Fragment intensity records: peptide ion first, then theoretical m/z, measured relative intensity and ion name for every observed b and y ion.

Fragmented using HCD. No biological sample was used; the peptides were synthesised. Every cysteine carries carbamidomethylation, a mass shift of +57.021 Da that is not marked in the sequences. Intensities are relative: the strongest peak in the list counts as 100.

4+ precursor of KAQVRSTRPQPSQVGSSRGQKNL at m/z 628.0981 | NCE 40
755.416:100 b_21^3
732.905:52 b_13^2
794.430:43 y_22^3
712.718:33 b_20^3
793.430:22 b_22^3
668.876:20 b_12^2
246.145:12 y_2
488.939:10 b_13^3
132.102:9 y_1
464.278:9 b_8^2
782.439:9 b_14^2
946.506:9 y_9
200.139:7 b_2
651.024:7 b_18^3
670.031:7 b_19^3
446.253:6 b_12^3
576.833:6 b_10^2
810.950:6 b_15^2
580.315:5 y_16^3
587.320:5 y_11^2
889.485:5 y_8
512.804:4 b_9^2
802.453:4 y_7
1045.575:2 y_10

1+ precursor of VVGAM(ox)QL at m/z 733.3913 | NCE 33
407.196:100 y_3
327.203:53 b_4
260.160:52 y_2
256.166:39 b_3
474.238:39 b_5
535.254:21 y_5
602.297:17 b_6
199.144:16 b_2
634.323:16 y_6
478.233:10 y_4

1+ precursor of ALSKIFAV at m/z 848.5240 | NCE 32
513.340:100 b_5
660.408:38 b_6
400.255:36 b_4
731.445:23 b_7
185.128:15 b_2
272.160:13 b_3
577.371:8 y_5
664.403:8 y_6
336.192:2 y_3
189.123:1 y_2

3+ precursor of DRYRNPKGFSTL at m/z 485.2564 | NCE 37
132.102:100 y_1
567.794:44 b_9^2
611.310:44 b_10^2
494.260:40 b_8^2
661.834:37 b_11^2
233.150:34 y_2
432.235:28 y_8^2
353.175:26 b_5^2
465.749:26 b_7^2
802.395:26 b_6
296.154:13 b_4^2
272.135:10 b_2
591.300:10 b_4
401.701:6 b_6^2
510.285:6 y_9^2
705.343:4 b_5
652.366:3 y_6
467.250:1 y_4

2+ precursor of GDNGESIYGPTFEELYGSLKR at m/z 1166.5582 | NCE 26
1496.774:100 y_13
1659.838:72 y_14
1439.753:46 y_12
1080.534:42 y_19^2
930.481:25 y_16^2
560.352:17 y_5
175.119:15 y_1
673.279:15 b_7
723.415:15 y_6
830.422:15 y_14^2
965.541:14 y_8
1094.584:12 y_9
836.342:11 b_8
1023.513:11 y_18^2
560.195:10 b_6
473.163:9 b_5
1241.652:9 y_10
836.499:8 y_7
1859.954:8 y_16
886.965:7 y_15^2
893.364:7 b_9
1772.922:6 y_15
748.891:5 y_13^2
303.214:4 y_2
995.002:4 y_17^2
416.298:3 y_3
503.330:3 y_4
1342.700:3 y_11
287.099:2 b_3
344.120:2 b_4
720.380:2 y_12^2
1238.532:2 b_12
1367.575:2 b_13
1609.702:2 b_15

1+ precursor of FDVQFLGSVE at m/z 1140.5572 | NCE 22
750.382:100 b_6
993.504:67 b_9
894.436:63 b_8
637.298:59 b_5
807.404:44 b_7
651.335:43 y_6
490.230:22 b_4
504.266:21 y_5
779.393:20 y_7
878.462:5 y_8
362.171:4 b_3
391.182:2 y_4
263.103:1 b_2

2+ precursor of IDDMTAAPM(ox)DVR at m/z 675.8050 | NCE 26
633.302:100 y_5
704.340:63 y_6
775.377:63 y_7
876.424:58 y_8
344.145:51 b_3
1122.492:16 y_10
274.187:15 y_2
229.118:14 b_2
718.308:11 b_7
1007.465:11 y_9
647.271:9 b_6
1237.519:9 y_11
576.233:8 b_5
475.186:7 b_4
175.119:4 y_1
389.214:2 y_3
438.716:2 y_8^2
619.263:2 y_11^2
504.236:1 y_9^2
536.250:1 y_4

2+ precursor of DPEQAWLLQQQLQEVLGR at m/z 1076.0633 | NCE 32
541.225:100 b_5
1311.738:69 y_11
1198.654:68 y_10
727.305:57 b_6
840.389:53 b_7
232.140:50 y_2
345.224:50 y_3
1070.595:49 y_9
470.188:42 b_4
1424.822:35 y_12
814.478:31 y_7
942.537:31 y_8
573.336:29 y_5
701.394:29 y_6
342.130:27 b_3
444.293:27 y_4
953.473:27 b_8
1610.901:14 y_13
213.087:13 b_2
175.119:11 y_1
1081.531:8 b_9
1681.938:5 y_14
1209.590:4 b_10
805.954:3 y_13^2
1337.648:2 b_11
1018.550:1 y_17^2

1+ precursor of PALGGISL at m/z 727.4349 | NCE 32
396.224:100 b_5
509.308:66 b_6
169.097:60 b_2
282.181:41 b_3
596.340:26 b_7
339.203:25 b_4
219.134:21 y_2
559.345:14 y_6

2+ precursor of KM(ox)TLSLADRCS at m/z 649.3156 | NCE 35
808.362:100 y_7
1022.494:87 y_9
422.182:56 y_3
921.446:46 y_8
608.246:39 y_5
721.330:39 y_6
276.138:25 b_2
537.209:16 y_4
1169.529:16 y_10
266.081:15 y_2
106.050:11 y_1
377.185:7 b_3
490.269:7 b_4
596.794:5 b_10^2
516.779:3 b_9^2
577.301:3 b_5

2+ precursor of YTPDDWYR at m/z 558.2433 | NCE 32
851.368:100 y_6
426.188:70 y_6^2
754.315:37 y_5
639.289:32 y_4
524.262:23 y_3
265.118:15 b_2
175.119:8 y_1
338.182:5 y_2
476.712:3 y_7^2
952.416:3 y_7

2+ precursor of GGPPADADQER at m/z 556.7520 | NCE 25
499.731:100 y_9^2
901.401:29 y_8
212.103:8 b_3
733.311:6 y_6
804.348:5 y_7
380.193:4 b_5
618.284:4 y_5
309.156:2 b_4
495.220:2 b_6
528.241:2 y_10^2
547.247:2 y_4
432.220:1 y_3
451.204:1 y_8^2
566.257:1 b_7